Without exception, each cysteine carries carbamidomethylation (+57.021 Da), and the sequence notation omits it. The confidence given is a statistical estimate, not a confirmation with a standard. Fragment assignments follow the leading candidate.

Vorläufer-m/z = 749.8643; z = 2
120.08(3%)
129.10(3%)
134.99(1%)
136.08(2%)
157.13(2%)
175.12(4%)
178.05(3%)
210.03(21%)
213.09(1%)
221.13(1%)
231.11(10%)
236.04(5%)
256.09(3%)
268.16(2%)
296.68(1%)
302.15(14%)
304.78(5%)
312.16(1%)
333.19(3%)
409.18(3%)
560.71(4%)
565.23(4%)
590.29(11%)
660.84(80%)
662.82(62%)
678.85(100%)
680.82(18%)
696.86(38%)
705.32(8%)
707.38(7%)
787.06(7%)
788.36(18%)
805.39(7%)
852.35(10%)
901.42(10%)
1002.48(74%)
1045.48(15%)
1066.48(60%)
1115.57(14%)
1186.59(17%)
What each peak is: 175.12 -> y1, 333.19 -> y3, 590.29 -> y5, 705.32 -> y6, 852.35 -> y7, 1066.48 -> y9, 788.36 -> y7-CH4SO, 1002.48 -> y9-CH4SO, 1115.57 -> y10-CH4SO, 231.11 -> b2-H2O, 302.15 -> b3-H2O, 221.13 -> a2, 120.08 -> immonium F
ID: FTAITLM[Oxidation]DQETGR (very strong)
PTMs: oxidation on M7
Theoretical neutral mass: 1497.7133 Da
Intensity explained: 35%
Taxon: Chlamydomonas reinhardtii
Precursor neutral mass: 1497.714 Da
Order taken from the database: F1-I4, T5-L6, Q9-E10, T11-G12

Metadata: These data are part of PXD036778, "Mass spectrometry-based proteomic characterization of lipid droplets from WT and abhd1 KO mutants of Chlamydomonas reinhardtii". The material is from Chlamydomonas reinhardtii. Lipid droplets were isolated from nitrogen-starved Chlamydomonas reinhardtii wild type and two abhd1 insertional knockout mutants. Label-free proteomics compares the LD protein composition between the mutants and wild type, with three replicates each. Digest: trypsin. MS used: Q Exactive HF.